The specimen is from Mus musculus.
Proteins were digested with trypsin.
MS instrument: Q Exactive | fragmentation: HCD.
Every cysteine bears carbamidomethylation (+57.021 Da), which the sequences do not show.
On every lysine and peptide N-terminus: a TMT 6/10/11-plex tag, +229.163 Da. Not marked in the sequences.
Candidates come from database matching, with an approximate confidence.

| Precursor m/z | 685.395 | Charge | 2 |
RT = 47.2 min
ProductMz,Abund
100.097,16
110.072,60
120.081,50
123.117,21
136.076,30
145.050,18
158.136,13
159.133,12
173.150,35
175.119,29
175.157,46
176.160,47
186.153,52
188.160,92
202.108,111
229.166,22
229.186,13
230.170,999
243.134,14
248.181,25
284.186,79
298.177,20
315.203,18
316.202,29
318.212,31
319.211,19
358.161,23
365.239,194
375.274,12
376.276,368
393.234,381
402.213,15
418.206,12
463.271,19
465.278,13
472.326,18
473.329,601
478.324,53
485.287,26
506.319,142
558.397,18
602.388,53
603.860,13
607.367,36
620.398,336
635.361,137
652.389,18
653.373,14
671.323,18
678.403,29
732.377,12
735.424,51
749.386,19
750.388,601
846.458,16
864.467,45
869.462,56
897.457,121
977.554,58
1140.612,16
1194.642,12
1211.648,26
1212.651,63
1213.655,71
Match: YLEDFPK
Reliability: firm, 99%
Elemental formula: C60[13C]8H102N10[15N]2O17
Calculated mass: 1368.7695 Da
Matched intensity: 78%
Backbone bonds with an ion: 6 of 6
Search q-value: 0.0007
From protein: Small ribosomal subunit protein mS31 (Mrps31, Q61733)
Precursor neutral mass: 1368.775 Da
Peaks accounted for:
230.170	cleaved tag
473.329	y2
750.388	b4
393.234	b1
376.276	y1
620.398	y3
365.239	a1
506.319	b2
635.361	b3
897.457	b5
977.554	y6
869.462	a5
478.324	a2
602.388	y3-18
735.424	y4
120.081	Imm-F
864.467	y5
607.367	a3
136.076	Imm-Y
358.161	internal LED
846.458	y5-18
243.134	internal LE
732.377	b4-18